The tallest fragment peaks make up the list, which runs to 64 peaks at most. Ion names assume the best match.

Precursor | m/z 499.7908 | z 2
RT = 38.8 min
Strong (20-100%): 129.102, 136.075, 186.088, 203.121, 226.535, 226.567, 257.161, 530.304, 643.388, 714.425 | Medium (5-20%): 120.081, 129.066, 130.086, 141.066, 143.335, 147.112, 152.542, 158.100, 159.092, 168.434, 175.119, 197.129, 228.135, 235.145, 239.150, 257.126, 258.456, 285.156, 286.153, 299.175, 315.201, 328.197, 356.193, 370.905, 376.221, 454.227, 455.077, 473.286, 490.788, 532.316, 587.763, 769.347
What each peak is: y1 = 175.119; y5 = 473.286; y6 = 530.304; y7 = 643.388; y8 = 714.425; b2 = 129.066; b3 = 186.088; b4 = 285.156; b5 = 356.193; y3-NH3 = 286.153; a4 = 257.161; a5 = 328.197; prec-H2O²⁺ = 490.788; AGV internal = 228.135
Candidate: GAGVALGGIAGR [very high, 99%]
Modified residues: none
Monoisotopic mass: 997.5669 Da
Error: +0.2 ppm
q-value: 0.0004
Residues the ladder does not order: G1-A2, G8-G11

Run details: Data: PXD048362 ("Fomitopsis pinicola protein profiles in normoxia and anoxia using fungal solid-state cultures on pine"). The specimen is from Fomitopsis pinicola. Digested with trypsin. Instrument = Orbitrap Exploris 480.